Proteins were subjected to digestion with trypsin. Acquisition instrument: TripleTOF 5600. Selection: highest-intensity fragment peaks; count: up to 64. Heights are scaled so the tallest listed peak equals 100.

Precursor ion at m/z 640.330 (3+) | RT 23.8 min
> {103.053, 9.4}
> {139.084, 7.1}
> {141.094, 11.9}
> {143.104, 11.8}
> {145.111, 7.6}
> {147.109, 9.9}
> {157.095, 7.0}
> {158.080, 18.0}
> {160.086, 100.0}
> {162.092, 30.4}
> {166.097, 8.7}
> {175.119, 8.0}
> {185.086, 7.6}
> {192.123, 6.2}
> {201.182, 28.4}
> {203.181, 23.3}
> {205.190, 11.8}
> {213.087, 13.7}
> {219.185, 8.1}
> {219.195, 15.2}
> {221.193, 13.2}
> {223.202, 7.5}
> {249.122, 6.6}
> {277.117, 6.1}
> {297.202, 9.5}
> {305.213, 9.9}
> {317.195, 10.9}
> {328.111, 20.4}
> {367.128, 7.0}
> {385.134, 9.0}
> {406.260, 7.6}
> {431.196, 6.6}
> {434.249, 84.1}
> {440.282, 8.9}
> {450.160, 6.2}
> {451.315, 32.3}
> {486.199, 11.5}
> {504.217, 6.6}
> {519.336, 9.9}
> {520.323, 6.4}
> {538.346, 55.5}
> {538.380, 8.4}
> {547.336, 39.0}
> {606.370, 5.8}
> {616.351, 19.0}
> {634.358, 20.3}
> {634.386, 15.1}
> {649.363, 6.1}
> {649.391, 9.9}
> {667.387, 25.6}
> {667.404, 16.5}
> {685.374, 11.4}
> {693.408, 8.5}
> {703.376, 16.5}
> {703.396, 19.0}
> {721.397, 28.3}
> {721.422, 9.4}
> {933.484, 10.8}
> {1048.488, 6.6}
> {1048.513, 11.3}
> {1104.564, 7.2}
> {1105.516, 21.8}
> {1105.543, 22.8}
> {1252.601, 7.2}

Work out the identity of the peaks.
451.315 y1+ +K(+304.21) | 538.346 y2+ +S | 667.387 y3+ +E | 434.249 b1+ +(+304.21)-E | 547.336 b2+ +I | 634.358 b3+ +S | 721.397 b4+ +S | 933.484 b6+ +PD | 1048.513 b7+ +D | 1105.543 b8+ +G | 1252.601 b9+ +F | 649.391 y3-H2O+ | 616.351 b3-H2O+ | 703.396 b4-H2O+ | 406.260 a1+ | 519.336 a2+ | 606.370 a3+ | 693.408 a4+ | 328.111 int(PDD) | 385.134 int(PDDG) | 305.213 whole tag

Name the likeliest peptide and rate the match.
(+304.21)-EISSPDDGFESK(+304.21) (99%)

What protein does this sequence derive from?
N-acetylated-alpha-linked acidic dipeptidase 2 (Naalad2, Q9CZR2), residues 470 to 481.

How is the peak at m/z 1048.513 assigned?
The peak at m/z 1048.513 is assigned to b7+, which represents the first 7 residues (EISSPDD), charge 1+.

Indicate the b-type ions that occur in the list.
b1, b2, b3, b4, b6, b7, b8 and b9.